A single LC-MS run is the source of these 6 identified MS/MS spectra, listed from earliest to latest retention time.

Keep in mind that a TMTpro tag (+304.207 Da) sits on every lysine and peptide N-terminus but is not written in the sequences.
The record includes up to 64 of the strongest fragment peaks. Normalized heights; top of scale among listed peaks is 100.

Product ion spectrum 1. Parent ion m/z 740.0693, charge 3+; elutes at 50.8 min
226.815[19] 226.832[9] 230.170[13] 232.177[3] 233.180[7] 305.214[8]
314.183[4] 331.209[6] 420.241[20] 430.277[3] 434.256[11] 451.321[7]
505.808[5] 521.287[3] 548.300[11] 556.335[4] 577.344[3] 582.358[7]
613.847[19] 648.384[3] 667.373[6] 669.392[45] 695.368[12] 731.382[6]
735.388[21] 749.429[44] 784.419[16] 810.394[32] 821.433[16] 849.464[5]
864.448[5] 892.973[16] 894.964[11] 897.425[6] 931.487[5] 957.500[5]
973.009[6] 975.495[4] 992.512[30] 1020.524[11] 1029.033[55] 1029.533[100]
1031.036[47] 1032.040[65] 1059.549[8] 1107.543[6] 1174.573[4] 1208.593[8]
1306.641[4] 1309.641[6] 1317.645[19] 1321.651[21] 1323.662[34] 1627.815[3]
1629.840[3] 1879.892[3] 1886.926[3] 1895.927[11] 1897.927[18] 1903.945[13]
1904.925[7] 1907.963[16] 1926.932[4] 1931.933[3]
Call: ESGKTDQDTAFVGVR (0.99)
Peak assignments:
226.815[19][none] 226.832[9][none] 230.170[13][none] 232.177[3][none] 233.180[7][none] 305.214[8][cleaved tag]
314.183[4][y(3)-NH3] 331.209[6][y(3)] 420.241[20][none] 430.277[3][y(4)] 434.256[11][b(1)] 451.321[7][none]
505.808[5][b(4)²⁺] 521.287[3][b(2)] 548.300[11][none] 556.335[4][b(5)²⁺] 577.344[3][y(5)] 582.358[7][none]
613.847[19][b(6)²⁺] 648.384[3][y(6)] 667.373[6][none] 669.392[45][none] 695.368[12][none] 731.382[6][none]
735.388[21][b(8)²⁺] 749.429[44][y(7)] 784.419[16][none] 810.394[32][none] 821.433[16][b(10)²⁺] 849.464[5][y(13)²⁺]
864.448[5][y(8)] 892.973[16][y(14)²⁺] 894.964[11][b(11)²⁺] 897.425[6][none] 931.487[5][none] 957.500[5][none]
973.009[6][b(13)²⁺] 975.495[4][y(9)-NH3] 992.512[30][y(9)] 1020.524[11][none] 1029.033[55][none] 1029.533[100][none]
1031.036[47][none] 1032.040[65][none] 1059.549[8][none] 1107.543[6][y(10)] 1174.573[4][none] 1208.593[8][y(11)]
1306.641[4][none] 1309.641[6][none] 1317.645[19][none] 1321.651[21][none] 1323.662[34][none] 1627.815[3][none]
1629.840[3][none] 1879.892[3][none] 1886.926[3][none] 1895.927[11][none] 1897.927[18][none] 1903.945[13][none]
1904.925[7][none] 1907.963[16][none] 1926.932[4][none] 1931.933[3][none]

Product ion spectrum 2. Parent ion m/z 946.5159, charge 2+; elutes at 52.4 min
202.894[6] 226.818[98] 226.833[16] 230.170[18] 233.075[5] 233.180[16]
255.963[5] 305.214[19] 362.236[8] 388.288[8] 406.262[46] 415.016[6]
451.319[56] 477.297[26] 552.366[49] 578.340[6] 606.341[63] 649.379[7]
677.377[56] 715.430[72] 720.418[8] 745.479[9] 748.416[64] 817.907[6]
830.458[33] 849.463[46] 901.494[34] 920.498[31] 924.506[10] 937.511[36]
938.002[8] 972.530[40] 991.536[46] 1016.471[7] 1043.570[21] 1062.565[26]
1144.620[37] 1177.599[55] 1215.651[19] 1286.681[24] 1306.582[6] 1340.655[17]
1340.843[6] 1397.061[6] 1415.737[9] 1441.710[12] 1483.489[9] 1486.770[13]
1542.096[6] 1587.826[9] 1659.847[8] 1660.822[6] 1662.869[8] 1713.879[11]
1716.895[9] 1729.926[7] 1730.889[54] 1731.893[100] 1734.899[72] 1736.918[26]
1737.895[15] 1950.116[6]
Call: TAEAATAAADYTK (0.99)
Peak assignments:
202.894[6][none] 226.818[98][none] 226.833[16][none] 230.170[18][none] 233.075[5][none] 233.180[16][none]
255.963[5][none] 305.214[19][cleaved tag] 362.236[8][none] 388.288[8][none] 406.262[46][b(1)] 415.016[6][none]
451.319[56][y(1)] 477.297[26][b(2)] 552.366[49][y(2)] 578.340[6][a(3)] 606.341[63][b(3)] 649.379[7][a(4)]
677.377[56][b(4)] 715.430[72][y(3)] 720.418[8][a(5)] 745.479[9][none] 748.416[64][b(5)] 817.907[6][none]
830.458[33][y(4)] 849.463[46][b(6)] 901.494[34][y(5)] 920.498[31][b(7)] 924.506[10][none] 937.511[36][precursor-H2O²⁺]
938.002[8][precursor-NH3²⁺] 972.530[40][y(6)] 991.536[46][b(8)] 1016.471[7][none] 1043.570[21][y(7)] 1062.565[26][b(9)]
1144.620[37][y(8)] 1177.599[55][b(10)] 1215.651[19][y(9)] 1286.681[24][y(10)] 1306.582[6][none] 1340.655[17][b(11)]
1340.843[6][none] 1397.061[6][none] 1415.737[9][y(11)] 1441.710[12][b(12)] 1483.489[9][none] 1486.770[13][y(12)]
1542.096[6][none] 1587.826[9][none] 1659.847[8][none] 1660.822[6][none] 1662.869[8][none] 1713.879[11][none]
1716.895[9][none] 1729.926[7][none] 1730.889[54][none] 1731.893[100][none] 1734.899[72][none] 1736.918[26][none]
1737.895[15][none] 1950.116[6][none]

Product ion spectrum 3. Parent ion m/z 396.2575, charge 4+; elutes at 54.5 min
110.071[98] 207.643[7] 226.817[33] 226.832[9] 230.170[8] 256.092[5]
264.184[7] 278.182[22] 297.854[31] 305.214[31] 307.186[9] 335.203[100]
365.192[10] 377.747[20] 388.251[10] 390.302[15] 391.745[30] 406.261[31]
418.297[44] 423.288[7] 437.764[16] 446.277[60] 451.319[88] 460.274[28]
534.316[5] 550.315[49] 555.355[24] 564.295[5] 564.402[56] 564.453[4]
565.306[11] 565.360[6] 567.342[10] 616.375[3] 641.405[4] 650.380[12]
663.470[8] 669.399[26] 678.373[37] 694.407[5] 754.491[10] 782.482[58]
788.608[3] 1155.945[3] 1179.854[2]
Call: LHNLHVLK (0.99)
Peak assignments:
110.071[98][Imm-H] 207.643[7][none] 226.817[33][none] 226.832[9][none] 230.170[8][none] 256.092[5][none]
264.184[7][none] 278.182[22][b(2)²⁺] 297.854[31][none] 305.214[31][cleaved tag] 307.186[9][b(5)³⁺] 335.203[100][b(3)²⁺]
365.192[10][int. HNL] 377.747[20][none] 388.251[10][none] 390.302[15][a(1)] 391.745[30][b(4)²⁺] 406.261[31][none]
418.297[44][b(1)] 423.288[7][none] 437.764[16][none] 446.277[60][none] 451.319[88][y(1)] 460.274[28][b(5)²⁺]
534.316[5][none] 550.315[49][none] 555.355[24][b(2)] 564.295[5][none] 564.402[56][y(2)] 564.453[4][none]
565.306[11][none] 565.360[6][none] 567.342[10][none] 616.375[3][none] 641.405[4][a(3)] 650.380[12][none]
663.470[8][y(3)] 669.399[26][b(3)] 678.373[37][none] 694.407[5][none] 754.491[10][a(4)] 782.482[58][b(4)]
788.608[3][none] 1155.945[3][none] 1179.854[2][none]

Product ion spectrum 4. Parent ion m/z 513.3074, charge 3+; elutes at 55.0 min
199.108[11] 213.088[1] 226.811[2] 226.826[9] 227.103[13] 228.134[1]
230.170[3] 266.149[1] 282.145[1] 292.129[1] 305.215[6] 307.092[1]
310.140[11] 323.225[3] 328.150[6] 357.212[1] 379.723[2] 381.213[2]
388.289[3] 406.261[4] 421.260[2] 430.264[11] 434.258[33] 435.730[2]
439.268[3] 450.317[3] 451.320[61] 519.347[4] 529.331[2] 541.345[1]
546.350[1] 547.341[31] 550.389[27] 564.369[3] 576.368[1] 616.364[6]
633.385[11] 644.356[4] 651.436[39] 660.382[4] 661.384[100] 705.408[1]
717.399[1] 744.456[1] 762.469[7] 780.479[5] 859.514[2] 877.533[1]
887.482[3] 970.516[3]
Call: ELNPETVK (0.99)
Peak assignments:
199.108[11][int. PE-CO] 213.088[1][none] 226.811[2][none] 226.826[9][none] 227.103[13][int. PE] 228.134[1][int. LN]
230.170[3][none] 266.149[1][none] 282.145[1][none] 292.129[1][none] 305.215[6][cleaved tag] 307.092[1][none]
310.140[11][int. PET-H2O] 323.225[3][none] 328.150[6][int. PET] 357.212[1][none] 379.723[2][none] 381.213[2][none]
388.289[3][none] 406.261[4][a(1)] 421.260[2][none] 430.264[11][y(5)-H2O²⁺] 434.258[33][b(1)] 435.730[2][none]
439.268[3][y(5)²⁺] 450.317[3][none] 451.320[61][y(1)] 519.347[4][a(2)] 529.331[2][b(2)-H2O] 541.345[1][none]
546.350[1][none] 547.341[31][b(2)] 550.389[27][y(2)] 564.369[3][none] 576.368[1][none] 616.364[6][none]
633.385[11][a(3)] 644.356[4][b(3)-NH3] 651.436[39][y(3)] 660.382[4][none] 661.384[100][b(3)] 705.408[1][none]
717.399[1][none] 744.456[1][none] 762.469[7][y(4)-H2O] 780.479[5][y(4)] 859.514[2][y(5)-H2O] 877.533[1][y(5)]
887.482[3][b(5)] 970.516[3][b(6)-H2O]

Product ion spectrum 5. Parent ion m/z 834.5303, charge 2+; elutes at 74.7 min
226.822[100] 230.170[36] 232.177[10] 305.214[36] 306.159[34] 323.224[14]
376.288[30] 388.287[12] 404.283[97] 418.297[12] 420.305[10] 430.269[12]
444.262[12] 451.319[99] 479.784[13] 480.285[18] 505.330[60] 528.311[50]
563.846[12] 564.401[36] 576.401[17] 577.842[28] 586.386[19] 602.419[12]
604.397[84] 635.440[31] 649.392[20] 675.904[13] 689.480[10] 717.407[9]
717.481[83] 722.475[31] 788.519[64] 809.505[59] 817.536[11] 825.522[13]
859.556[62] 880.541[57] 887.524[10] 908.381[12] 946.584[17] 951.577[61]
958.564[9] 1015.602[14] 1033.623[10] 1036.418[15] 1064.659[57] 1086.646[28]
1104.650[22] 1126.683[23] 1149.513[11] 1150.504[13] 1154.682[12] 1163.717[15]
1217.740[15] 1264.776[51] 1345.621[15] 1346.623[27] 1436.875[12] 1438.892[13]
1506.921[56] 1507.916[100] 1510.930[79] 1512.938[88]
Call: VTVLAASSALK (0.99)
Peak assignments:
226.822[100][none] 230.170[36][none] 232.177[10][none] 305.214[36][cleaved tag] 306.159[34][none] 323.224[14][none]
376.288[30][a(1)] 388.287[12][none] 404.283[97][b(1)] 418.297[12][none] 420.305[10][none] 430.269[12][none]
444.262[12][none] 451.319[99][y(1)] 479.784[13][none] 480.285[18][none] 505.330[60][b(2)] 528.311[50][none]
563.846[12][none] 564.401[36][y(2)] 576.401[17][a(3)] 577.842[28][none] 586.386[19][b(3)-H2O] 602.419[12][none]
604.397[84][b(3)] 635.440[31][y(3)] 649.392[20][none] 675.904[13][none] 689.480[10][none] 717.407[9][none]
717.481[83][b(4)] 722.475[31][y(4)] 788.519[64][b(5)] 809.505[59][y(5)] 817.536[11][none] 825.522[13][precursor-H2O²⁺]
859.556[62][b(6)] 880.541[57][y(6)] 887.524[10][none] 908.381[12][none] 946.584[17][b(7)] 951.577[61][y(7)]
958.564[9][none] 1015.602[14][b(8)-H2O] 1033.623[10][b(8)] 1036.418[15][none] 1064.659[57][y(8)] 1086.646[28][b(9)-H2O]
1104.650[22][b(9)] 1126.683[23][none] 1149.513[11][none] 1150.504[13][none] 1154.682[12][none] 1163.717[15][none]
1217.740[15][b(10)] 1264.776[51][y(10)] 1345.621[15][none] 1346.623[27][none] 1436.875[12][none] 1438.892[13][none]
1506.921[56][none] 1507.916[100][none] 1510.930[79][none] 1512.938[88][none]
Further peaks fit a co-eluting peptide: RISPEAPVPVLEVEEEDMR, charge 3, m/z 833.77; its peaks: 306.159: y(2), 887.524: b(5), 958.564: b(6), 1036.418: y(8), 1149.513: y(9), 1154.682: b(8), 1345.621: y(11)

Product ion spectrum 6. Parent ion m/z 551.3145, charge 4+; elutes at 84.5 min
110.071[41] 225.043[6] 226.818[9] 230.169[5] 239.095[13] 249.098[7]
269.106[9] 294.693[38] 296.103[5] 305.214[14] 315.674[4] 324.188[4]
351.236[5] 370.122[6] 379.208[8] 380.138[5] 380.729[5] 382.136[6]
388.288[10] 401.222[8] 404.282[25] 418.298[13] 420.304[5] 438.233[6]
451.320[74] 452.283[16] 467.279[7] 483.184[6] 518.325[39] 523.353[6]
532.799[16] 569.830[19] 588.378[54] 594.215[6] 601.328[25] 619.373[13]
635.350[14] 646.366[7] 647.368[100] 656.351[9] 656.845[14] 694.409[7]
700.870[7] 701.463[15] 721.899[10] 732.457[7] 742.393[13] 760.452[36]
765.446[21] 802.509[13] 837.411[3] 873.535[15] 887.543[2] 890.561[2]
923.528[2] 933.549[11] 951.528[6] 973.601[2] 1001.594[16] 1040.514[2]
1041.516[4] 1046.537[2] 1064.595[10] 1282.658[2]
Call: VNEILQHMMTLHK (0.99)
Peak assignments:
110.071[41][Imm-H] 225.043[6][none] 226.818[9][none] 230.169[5][none] 239.095[13][none] 249.098[7][none]
269.106[9][int. HM] 294.693[38][y(2)²⁺] 296.103[5][none] 305.214[14][cleaved tag] 315.674[4][none] 324.188[4][none]
351.236[5][y(3)²⁺] 370.122[6][none] 379.208[8][int. LQH] 380.138[5][none] 380.729[5][none] 382.136[6][none]
388.288[10][none] 401.222[8][y(7)³⁺] 404.282[25][b(1)] 418.298[13][none] 420.304[5][none] 438.233[6][none]
451.320[74][y(1)] 452.283[16][none] 467.279[7][y(5)²⁺] 483.184[6][none] 518.325[39][b(2)] 523.353[6][none]
532.799[16][y(6)²⁺] 569.830[19][b(7)²⁺] 588.378[54][y(2)] 594.215[6][none] 601.328[25][y(7)²⁺] 619.373[13][a(3)]
635.350[14][b(8)²⁺] 646.366[7][none] 647.368[100][b(3)] 656.351[9][y(8)-H2O²⁺] 656.845[14][y(8)-NH3²⁺] 694.409[7][none]
700.870[7][b(9)²⁺] 701.463[15][y(3)] 721.899[10][y(9)²⁺] 732.457[7][a(4)] 742.393[13][b(10)-H2O²⁺] 760.452[36][b(4)]
765.446[21][none] 802.509[13][y(4)] 837.411[3][none] 873.535[15][b(5)] 887.543[2][none] 890.561[2][none]
923.528[2][none] 933.549[11][y(5)] 951.528[6][none] 973.601[2][a(6)] 1001.594[16][b(6)] 1040.514[2][none]
1041.516[4][none] 1046.537[2][none] 1064.595[10][y(6)] 1282.658[2][none]
Further peaks fit a co-eluting peptide: EFLAWLHK, charge 3, m/z 551.33; its peaks: 694.409: b(3), 765.446: b(4), 887.543: y(4), 951.528: b(5)

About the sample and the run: The sample originates from Bdellovibrio bacteriovorus HD100. Experimental condition: strain: HD100 and K-12 MG1655; material: cell pellet; genotype: wild type; medium: Ca/HEPES buffer. Proteins were subjected to digestion with trypsin. Instrument for these spectra: Orbitrap Fusion Lumos.